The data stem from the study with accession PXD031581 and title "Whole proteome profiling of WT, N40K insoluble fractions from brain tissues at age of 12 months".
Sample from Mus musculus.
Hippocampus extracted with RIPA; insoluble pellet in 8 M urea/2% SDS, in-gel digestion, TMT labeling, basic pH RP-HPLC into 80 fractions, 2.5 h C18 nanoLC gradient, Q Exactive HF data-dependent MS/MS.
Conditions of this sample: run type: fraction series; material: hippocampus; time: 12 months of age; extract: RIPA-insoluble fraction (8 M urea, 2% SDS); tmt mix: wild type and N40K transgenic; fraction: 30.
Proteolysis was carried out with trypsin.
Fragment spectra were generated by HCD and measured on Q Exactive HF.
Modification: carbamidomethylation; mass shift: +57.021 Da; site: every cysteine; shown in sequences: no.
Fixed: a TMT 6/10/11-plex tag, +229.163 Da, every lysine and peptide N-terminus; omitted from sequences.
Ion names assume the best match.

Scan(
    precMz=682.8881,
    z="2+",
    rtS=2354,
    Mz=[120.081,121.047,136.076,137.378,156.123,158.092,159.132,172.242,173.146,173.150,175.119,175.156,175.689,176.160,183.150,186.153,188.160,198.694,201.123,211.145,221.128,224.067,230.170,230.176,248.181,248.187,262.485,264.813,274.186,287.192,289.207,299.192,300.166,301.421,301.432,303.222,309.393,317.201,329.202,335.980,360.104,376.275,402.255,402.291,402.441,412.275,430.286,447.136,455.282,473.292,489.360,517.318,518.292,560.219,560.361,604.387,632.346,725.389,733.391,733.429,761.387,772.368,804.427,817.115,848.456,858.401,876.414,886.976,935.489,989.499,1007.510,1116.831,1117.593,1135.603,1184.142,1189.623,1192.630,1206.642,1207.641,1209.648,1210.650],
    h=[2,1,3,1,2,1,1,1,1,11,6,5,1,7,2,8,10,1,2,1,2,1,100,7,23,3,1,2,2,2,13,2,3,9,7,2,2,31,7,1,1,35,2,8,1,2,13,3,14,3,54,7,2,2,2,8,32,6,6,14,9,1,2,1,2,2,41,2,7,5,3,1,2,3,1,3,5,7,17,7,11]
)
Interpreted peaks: 376.275 y1 +K | 489.360 y2 +L | 604.387 y3 +D | 733.429 y4 +E | 848.456 y5 +D | 935.489 y6 +S | 317.201 b1 +S | 430.286 b2 +L | 517.318 b3 +S | 632.346 b4 +D | 761.387 b5 +E | 876.414 b6 +D | 989.499 b7 +L | 412.275 b2-H2O | 858.401 b6-H2O | 289.207 a1 | 402.291 a2 | 733.391 a5 | 201.123 internal-LS | 360.104 internal-DED | 447.136 internal-SDED | 230.170 cleaved tag
Matches: {"SLSDEDLK": "very high"}
PTMs: only the fixed ones
Molecular formula: C53[13C]8H103N11[15N]2O21
Calculated monoisotopic mass: 1363.7601 Da
Precursor mass error: +1.2 ppm
Cleavages seen: 7 of 7
Taxon: Mus musculus